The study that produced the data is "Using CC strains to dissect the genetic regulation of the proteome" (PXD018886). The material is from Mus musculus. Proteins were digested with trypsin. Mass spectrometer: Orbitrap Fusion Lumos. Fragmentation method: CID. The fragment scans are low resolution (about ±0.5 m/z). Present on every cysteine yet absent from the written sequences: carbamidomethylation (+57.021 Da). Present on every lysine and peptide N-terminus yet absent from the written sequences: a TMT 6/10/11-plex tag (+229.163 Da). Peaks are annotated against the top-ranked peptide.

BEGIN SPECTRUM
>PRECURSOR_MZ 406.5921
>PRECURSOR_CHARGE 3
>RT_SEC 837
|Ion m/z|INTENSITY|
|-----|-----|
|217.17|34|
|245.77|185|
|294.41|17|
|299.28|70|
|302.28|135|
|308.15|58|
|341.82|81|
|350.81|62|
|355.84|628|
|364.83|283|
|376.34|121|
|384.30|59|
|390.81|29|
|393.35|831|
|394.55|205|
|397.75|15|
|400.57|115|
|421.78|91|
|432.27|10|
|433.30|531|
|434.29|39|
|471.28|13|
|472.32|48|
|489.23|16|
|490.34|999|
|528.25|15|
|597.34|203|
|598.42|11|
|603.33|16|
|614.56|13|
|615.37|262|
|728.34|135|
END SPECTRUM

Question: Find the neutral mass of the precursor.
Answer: By the relation M = (m/z − 1.00728) × 3, M is 1216.754 Da.

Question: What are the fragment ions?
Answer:
y1 376.34
y2 433.30
y2^2 217.17
y3 490.34
y3^2 245.77
y4^2 302.28
b2 471.28
b4 615.37
b4^2 308.15
b5 728.34
b5^2 364.83
b6^2 393.35
b7^2 421.78
y3-H2O 472.32
b4-H2O 597.34
b4-H2O^2 299.28
b5-H2O^2 355.84
b6-H2O^2 384.30
parent-H2O^3 400.57
y2+i 434.29
b4-H2O+i 598.42

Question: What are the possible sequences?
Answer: {"IQGSLGGK": "firm"}

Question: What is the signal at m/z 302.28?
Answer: The ion observed at m/z 302.28 is y4^2. It represents the last 4 residues (LGGK), charge 2+.

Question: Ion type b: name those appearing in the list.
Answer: b2, b4, b5, b6 and b7.

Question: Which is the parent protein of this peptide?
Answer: Long-chain-fatty-acid--CoA ligase 5 (Acsl5, Q8JZR0), residues 405 to 412.

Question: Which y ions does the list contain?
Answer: y1, y2, y3 and y4.